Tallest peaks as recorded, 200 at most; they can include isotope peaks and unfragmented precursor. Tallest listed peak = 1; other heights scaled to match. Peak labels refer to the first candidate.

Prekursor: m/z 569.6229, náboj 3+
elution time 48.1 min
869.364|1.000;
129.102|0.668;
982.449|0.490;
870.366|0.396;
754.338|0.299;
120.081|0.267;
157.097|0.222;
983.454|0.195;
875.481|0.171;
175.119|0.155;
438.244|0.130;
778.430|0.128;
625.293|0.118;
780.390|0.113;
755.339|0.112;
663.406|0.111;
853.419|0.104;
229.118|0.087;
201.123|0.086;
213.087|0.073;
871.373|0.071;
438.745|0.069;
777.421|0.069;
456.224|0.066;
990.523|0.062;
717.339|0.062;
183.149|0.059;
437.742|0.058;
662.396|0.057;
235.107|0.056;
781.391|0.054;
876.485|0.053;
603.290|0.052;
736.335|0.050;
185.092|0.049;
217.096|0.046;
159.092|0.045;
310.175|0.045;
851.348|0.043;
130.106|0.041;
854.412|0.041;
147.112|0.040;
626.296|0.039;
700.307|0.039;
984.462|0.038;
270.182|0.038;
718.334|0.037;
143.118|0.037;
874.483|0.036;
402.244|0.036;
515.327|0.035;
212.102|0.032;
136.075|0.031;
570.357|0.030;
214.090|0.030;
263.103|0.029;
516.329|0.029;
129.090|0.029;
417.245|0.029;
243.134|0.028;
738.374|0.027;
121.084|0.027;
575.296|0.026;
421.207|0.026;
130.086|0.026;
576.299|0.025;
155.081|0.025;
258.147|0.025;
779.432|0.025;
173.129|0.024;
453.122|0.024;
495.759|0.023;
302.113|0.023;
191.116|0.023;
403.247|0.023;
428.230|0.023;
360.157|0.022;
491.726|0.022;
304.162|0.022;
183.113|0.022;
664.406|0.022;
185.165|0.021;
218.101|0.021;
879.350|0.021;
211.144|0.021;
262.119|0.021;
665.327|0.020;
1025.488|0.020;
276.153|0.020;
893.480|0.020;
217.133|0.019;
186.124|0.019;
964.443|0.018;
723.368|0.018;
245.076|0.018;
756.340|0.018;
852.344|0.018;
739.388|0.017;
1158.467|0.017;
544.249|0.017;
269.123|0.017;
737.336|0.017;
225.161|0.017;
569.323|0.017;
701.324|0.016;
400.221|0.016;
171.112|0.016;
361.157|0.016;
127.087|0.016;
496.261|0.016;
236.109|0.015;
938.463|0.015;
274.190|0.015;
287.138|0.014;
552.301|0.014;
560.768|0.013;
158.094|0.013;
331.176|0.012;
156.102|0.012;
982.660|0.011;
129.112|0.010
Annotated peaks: y1 +K at 147.112; y2 +E at 276.153; y6 at 723.368; y7 +G at 780.390; y8 +L at 893.480; y9 +P at 990.523; y9++ at 495.759; b2 +PG at 155.081; b3 +G at 212.102; b5 +PF at 456.224; b6 +F at 603.290; b7 +N at 717.339; y1-H2O at 129.102; y1-NH3 at 130.086; y2-H2O at 258.147; y13-H2O++ at 739.388; b7-NH3 at 700.307; a2 at 127.087; a5 at 428.230; a6 at 575.296; immonium F at 120.081; immonium F isotope at 121.084; y1-H2O isotope at 130.106; y9++ isotope at 496.261; y7 isotope at 781.391
Candidate: PGGPFFNPLGFGKDEK (prob. 0.90)
PTMs: none
Formula: C81H115N19O22
Cleavages seen: 10 of 15
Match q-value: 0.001
From protein: Photosystem I chlorophyll a/b-binding protein 3-1, chloroplastic (LHCA3, Q9SY97)
Location: 201-216
Organism: Arabidopsis thaliana
Termini: one end was not made by the enzyme

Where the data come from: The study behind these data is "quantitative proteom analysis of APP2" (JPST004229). In terms of species, the sample is from Arabidopsis thaliana. The peptides come from proteins digested with trypsin. Acquisition: HCD on Orbitrap Exploris 480.